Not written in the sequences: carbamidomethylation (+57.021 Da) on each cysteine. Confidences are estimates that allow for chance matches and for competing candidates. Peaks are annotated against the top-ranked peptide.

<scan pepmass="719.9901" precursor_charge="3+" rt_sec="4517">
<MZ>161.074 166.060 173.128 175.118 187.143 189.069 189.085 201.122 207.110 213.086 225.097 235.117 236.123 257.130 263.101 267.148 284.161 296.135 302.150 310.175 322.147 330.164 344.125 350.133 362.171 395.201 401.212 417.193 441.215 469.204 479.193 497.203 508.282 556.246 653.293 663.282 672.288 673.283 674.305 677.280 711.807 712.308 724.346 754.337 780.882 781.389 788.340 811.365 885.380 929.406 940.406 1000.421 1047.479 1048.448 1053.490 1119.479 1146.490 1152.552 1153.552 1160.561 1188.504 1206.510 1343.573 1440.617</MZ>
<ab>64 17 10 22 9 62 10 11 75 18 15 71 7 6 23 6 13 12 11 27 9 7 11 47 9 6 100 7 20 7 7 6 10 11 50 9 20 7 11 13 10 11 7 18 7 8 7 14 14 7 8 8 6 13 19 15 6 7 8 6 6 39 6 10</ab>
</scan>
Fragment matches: 310.175 (y2), 441.215 (y3), 556.246 (y4), 653.293 (y5), 754.337 (y6), 885.380 (y7), 1048.448 (y8), 1119.479 (y9), 1206.510 (y10), 1343.573 (y11), 672.288 (y11++), 1440.617 (y12), 189.069 (b2), 302.150 (b3), 1188.504 (y10-H2O), 663.282 (y11-H2O++), 711.807 (y12-H2O++), 712.308 (y12-NH3++), 161.074 (a2), 296.135 (int(HSA)), 322.147 (int(PHS)), 330.164 (int(TLD)), 344.125 (int(PDM)), 417.193 (int(STLD))
Proposed peptides:
#1 GMLSTLDPHSAYMTPDMYK, very high
Elemental formula: C94H144N22O30S3; Calculated monoisotopic mass: 2156.9581 Da; Intensity explained: 41%; Cleavages seen: 13 of 18; From protein: Carboxy-terminal-processing protease (ctpA, A0A0K2GG72); Position in protein: 73-91
Likely also present: SFDFVIASHVLEHSADPER, charge 3, m/z 719.35; its peaks: 175.118 (y1), 350.133 (b3), 401.212 (y3), 497.203 (b4), 674.305 (y6), 811.365 (y7), 940.406 (y8), 1053.490 (y9), 1152.552 (y10)

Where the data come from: Sampled organism(s): Nitrospira moscoviensis. The proteins had been digested by trypsin. Measurements were performed with Q Exactive as the instrument.